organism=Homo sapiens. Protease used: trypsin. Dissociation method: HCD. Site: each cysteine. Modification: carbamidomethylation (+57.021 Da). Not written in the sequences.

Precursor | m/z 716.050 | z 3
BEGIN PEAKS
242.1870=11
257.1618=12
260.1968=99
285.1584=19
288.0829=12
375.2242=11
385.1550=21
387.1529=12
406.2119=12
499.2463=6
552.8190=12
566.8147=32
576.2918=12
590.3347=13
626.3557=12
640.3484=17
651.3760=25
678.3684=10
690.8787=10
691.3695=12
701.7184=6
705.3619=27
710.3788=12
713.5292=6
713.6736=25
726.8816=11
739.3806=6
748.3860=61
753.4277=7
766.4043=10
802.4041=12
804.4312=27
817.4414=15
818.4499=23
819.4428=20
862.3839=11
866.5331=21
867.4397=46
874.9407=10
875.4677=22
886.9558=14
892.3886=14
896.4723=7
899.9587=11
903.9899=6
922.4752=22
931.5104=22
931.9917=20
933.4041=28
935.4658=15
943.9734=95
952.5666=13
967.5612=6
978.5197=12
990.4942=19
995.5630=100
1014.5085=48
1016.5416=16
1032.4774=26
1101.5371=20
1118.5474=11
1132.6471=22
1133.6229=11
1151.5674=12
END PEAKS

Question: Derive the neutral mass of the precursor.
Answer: 2145.128 Da [(m/z − 1.00728) × 3].

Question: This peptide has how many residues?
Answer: 18 residues long.

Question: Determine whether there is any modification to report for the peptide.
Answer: Yes, report carbamylation on the N-terminus.

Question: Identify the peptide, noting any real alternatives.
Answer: (+43.01)-AGLLQRALEHFTDLYDIK - high, 99%

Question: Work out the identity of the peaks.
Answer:
mz,ion
995.5630,b9
260.1968,y2
943.9734,b16++
748.3860,b13++
1014.5085,y8
867.4397,y7
566.8147,b10++
651.3760,y5
922.4752,y15-H2O++
931.5104,y15++
866.5331,b8
285.1584,b3
640.3484,b11++
1016.5416,y17++
935.4658,b16-NH3++
576.2918,y9++
710.3788,p-NH3+++
1151.5674,y9
978.5197,b9-NH3
257.1618,a3
802.4041,y13-NH3++
242.1870,y2-H2O
375.2242,y3
766.4043,y6
690.8787,b12++
874.9407,y14++
753.4277,b7
499.2463,y8-NH3++
739.3806,b13-H2O++

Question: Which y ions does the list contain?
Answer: y2, y3, y5, y6, y7, y8, y9, y14, y15 and y17.

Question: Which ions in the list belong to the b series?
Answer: b3, b7, b8, b9, b10, b11, b12, b13 and b16.

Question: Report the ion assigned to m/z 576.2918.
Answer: m/z 576.2918 represents y9++, namely the last 9 residues (HFTDLYDIK), charge 2+.

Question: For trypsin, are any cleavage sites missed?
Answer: n = 1; after R6.